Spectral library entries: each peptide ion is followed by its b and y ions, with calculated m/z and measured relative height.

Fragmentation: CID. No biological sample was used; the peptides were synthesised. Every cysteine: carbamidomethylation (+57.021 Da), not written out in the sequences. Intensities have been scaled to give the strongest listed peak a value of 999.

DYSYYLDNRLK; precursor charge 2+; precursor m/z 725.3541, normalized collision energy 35
260.197 20 y2
279.098 85 b2
323.188 2 y5++
366.130 100 b3
416.298 34 y3
461.261 77 y7++
529.193 53 b4
530.341 592 y4
542.793 205 y8++
586.309 370 y9++
595.759 27 b9++
645.368 392 y5
652.301 22 b10++
667.841 999 y10++
692.256 135 b5
758.452 491 y6
805.340 62 b6
920.367 61 b7
921.515 586 y7
1034.410 7 b8
1084.579 145 y8
1171.611 128 y9
1190.511 81 b9
1303.595 113 b10

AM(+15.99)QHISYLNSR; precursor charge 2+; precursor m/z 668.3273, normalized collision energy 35
219.080 32 b2
262.151 45 y2
299.144 2 b5++
347.138 35 b3
370.190 6 y6++
376.194 100 y3
424.192 7 b7++
484.197 154 b4
489.278 210 y4
495.262 145 y8++
537.755 23 b9++
559.291 82 y9++
581.271 97 b10++
597.281 365 b5
632.809 104 y10++
652.341 188 y5
684.313 94 b6
739.373 999 y6
847.377 352 b7
852.457 453 y7
960.461 89 b8
989.516 304 y8
1074.504 39 b9
1117.575 97 y9
1161.536 30 b10

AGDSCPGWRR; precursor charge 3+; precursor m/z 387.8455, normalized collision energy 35
129.066 221 b2
166.114 6 y2++
175.119 165 y1
244.093 128 b3
259.153 122 y3++
331.125 112 b4
331.220 112 y2
336.190 122 y5++
416.206 104 y6++
459.722 585 y7++
491.155 39 b5
494.209 16 b9++
517.235 999 y8++
517.299 999 y3
545.746 931 y9++
574.321 20 y4
588.208 13 b6
645.230 24 b7
918.436 3 y7
987.410 1 b9

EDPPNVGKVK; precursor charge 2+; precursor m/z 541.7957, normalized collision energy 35
245.077 6 b2
246.181 4 y2
265.687 1 y5++
322.708 1 y6++
342.130 1 b3
371.235 11 y7++
374.276 1 y3
419.209 2 b8++
419.761 999 y8++
431.298 13 y4
439.182 1 b4
468.743 3 b9++
477.274 19 y9++
530.366 4 y5
553.225 1 b5
644.409 5 y6
652.294 4 b6
709.315 1 b7
741.462 25 y7
837.410 2 b8
838.515 29 y8
936.479 4 b9
953.541 1 y9

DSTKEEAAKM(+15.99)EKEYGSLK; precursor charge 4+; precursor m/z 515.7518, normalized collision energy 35
147.113 19 y1
174.118 5 y3++
203.066 53 b2
260.197 59 y2
275.489 57 y7+++
281.129 9 b5++
284.160 35 y5++
304.114 20 b3
318.503 13 y8+++
320.826 10 b9+++
345.651 16 b6++
347.229 54 y3
348.682 73 y6++
367.515 32 y9+++
381.169 22 b7++
404.250 239 y4
410.213 61 y10+++
412.729 188 y7++
412.852 188 b11+++
432.209 45 b4
433.892 158 y11+++
455.550 36 b12+++
457.571 999 y12+++
477.251 249 y8++
480.735 108 b9++
498.564 424 b13+++
543.599 82 y14+++
550.768 213 y9++
552.919 114 b14+++
554.253 57 b10++
561.251 158 b5
567.314 436 y5
571.926 34 b15+++
586.298 521 y15+++
600.937 249 b16+++
614.816 346 y10++
618.774 244 b11++
619.980 489 y16+++
638.631 434 b17+++
648.991 390 y17+++
650.334 437 y11++
682.822 265 b12++
685.853 187 y12++
690.294 260 b6
696.356 260 y6
747.343 66 b13++
750.374 75 y13++
761.331 80 b7
814.895 250 y14++
824.451 19 y7
828.875 12 b14++
832.368 78 b8
857.385 20 b15++
878.943 7 y15++
900.901 99 b16++
929.467 1 y16++
953.494 20 y8
957.443 3 b17++
960.463 11 b9
972.983 1 y17++
1100.529 6 y9
1107.499 3 b10
1236.541 3 b11
1370.698 2 y12

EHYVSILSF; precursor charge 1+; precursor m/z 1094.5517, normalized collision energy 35
366.202 11 y3
430.172 153 b3
479.286 5 y4
529.241 128 b4
566.318 9 y5
616.273 77 b5
665.387 48 y6
729.357 436 b6
828.450 107 y7
842.441 999 b7
929.473 786 b8
965.509 20 y8

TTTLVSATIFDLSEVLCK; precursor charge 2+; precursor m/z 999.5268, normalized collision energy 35
304.150 5 b3
307.143 93 y2
417.234 40 b4
420.228 157 y3
516.303 144 b5
519.296 158 y4
603.335 70 b6
612.321 51 y10++
648.339 175 y5
662.844 62 y11++
674.372 91 b7
698.363 337 y12++
735.371 297 y6
775.420 148 b8
791.413 63 y14++
848.455 187 y7
888.504 200 b9
898.479 159 y16++
963.482 434 y8
1035.572 112 b10
1110.550 999 y9
1150.599 89 b11
1223.634 685 y10
1263.683 142 b12
1324.682 434 y11
1350.715 131 b13
1395.719 194 y12
1479.758 74 b14
1482.751 522 y13
1578.826 119 b15
1581.819 75 y14
1691.910 98 b16
1694.903 29 y15
1795.951 17 y16
1851.941 62 b17

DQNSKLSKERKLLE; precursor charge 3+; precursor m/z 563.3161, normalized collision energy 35
244.093 152 b2
261.145 78 y2
287.135 3 b5++
329.716 103 y5++
343.677 7 b6++
358.136 25 b3
374.229 21 y3
387.193 12 b7++
394.237 27 y6++
445.168 45 b4
451.241 21 b8++
458.285 58 y7++
501.801 94 y8++
558.343 1 y9++
593.812 16 b10++
622.390 114 y10++
657.860 135 b11++
658.425 214 y5
665.906 328 y11++
686.347 42 b6
714.402 583 b12++
722.928 999 y12++
770.944 451 b13++
773.379 23 b7
786.957 11 y13++
787.467 105 y6
901.474 12 b8
915.562 27 y7
1002.594 37 y8
1030.516 12 b9
1115.678 21 y9
1186.617 1 b10
1243.773 1 y10
1427.797 1 b12

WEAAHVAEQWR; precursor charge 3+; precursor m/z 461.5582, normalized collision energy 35
175.119 16 y1
181.103 1 y2++
245.132 8 y3++
298.135 24 b5++
309.653 4 y4++
316.129 127 b2
345.172 12 y5++
347.669 64 b6++
361.198 38 y2
383.188 38 b7++
387.166 13 b3
394.706 95 y6++
447.709 15 b8++
458.203 1 b4
463.236 10 y7++
489.257 55 y3
498.754 99 y8++
511.738 6 b9++
534.273 999 y9++
595.262 56 b5
598.794 570 y10++
618.299 138 y4
689.337 236 y5
694.331 7 b6
765.368 2 b7
788.405 50 y6
894.410 2 b8
925.464 2 y7
996.501 1 y8
1022.469 3 b9

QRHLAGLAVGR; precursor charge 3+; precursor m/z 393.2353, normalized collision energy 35
143.087 40 b2++
166.108 7 y3++
175.119 31 y1
201.627 35 y4++
211.617 37 b3++
232.140 165 y2
258.169 55 y5++
268.159 419 b4++
285.167 37 b2
286.679 40 y6++
303.677 814 b5++
322.198 45 y7++
331.209 491 y3
332.188 443 b6++
378.740 65 y8++
388.730 9 b7++
402.246 957 y4
422.226 436 b3
424.248 465 b8++
447.269 75 y9++
473.783 109 b9++
502.293 19 b10++
515.330 142 y5
525.320 22 y10++
535.310 101 b4
572.352 999 y6
606.347 59 b5
643.389 268 y7
663.369 126 b6
756.473 12 y8
776.453 20 b7
847.490 7 b8

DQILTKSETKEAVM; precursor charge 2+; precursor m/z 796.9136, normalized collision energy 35
244.093 189 b2
249.127 5 y2
320.164 14 y3
357.177 288 b3
404.199 4 y7++
449.206 35 y4
458.243 43 b8++
470.261 118 b4
562.287 19 y10++
571.309 119 b5
577.301 69 y5
637.335 174 b11++
672.854 307 b12++
675.371 128 y12++
678.349 111 y6
699.404 122 b6
722.388 985 b13++
739.400 999 y13++
786.436 98 b7
807.392 36 y7
894.424 164 y8
915.478 379 b8
1016.526 147 b9
1022.519 280 y9
1123.566 158 y10
1144.621 93 b10
1236.650 91 y11
1273.663 26 b11
1344.701 40 b12
1349.734 24 y12
1443.769 2 b13

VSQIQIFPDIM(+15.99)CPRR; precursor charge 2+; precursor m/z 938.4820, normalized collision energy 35
315.166 47 b3
428.250 118 b4
428.273 118 y3
482.229 9 y7++
530.755 25 y8++
556.309 85 b5
588.303 33 y4
604.289 57 y9++
669.393 231 b6
724.860 46 y11++
735.339 64 y5
781.403 129 y12++
816.461 325 b7
845.432 126 y13++
848.423 999 y6
851.426 123 b14++
888.948 108 y14++
913.514 84 b8
963.450 37 y7
1028.541 232 b9
1060.503 112 y8
1141.625 50 b10
1207.571 64 y9
1288.661 19 b11
1320.655 87 y10
1448.691 24 b12
1448.714 24 y11
1545.744 28 b13
1701.845 45 b14

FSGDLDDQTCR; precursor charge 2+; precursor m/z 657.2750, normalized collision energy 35
235.108 121 b2
292.129 20 b3
335.150 193 y2
407.156 215 b4
436.197 354 y3
454.201 72 y7++
511.714 32 y8++
520.240 228 b5
540.225 215 y9++
564.256 306 y4
583.741 104 y10++
635.267 262 b6
679.283 500 y5
750.294 160 b7
794.310 999 y6
878.353 87 b8
907.394 460 y7
979.400 47 b9
1022.421 82 y8
1079.442 473 y9
1139.431 29 b10
1166.474 82 y10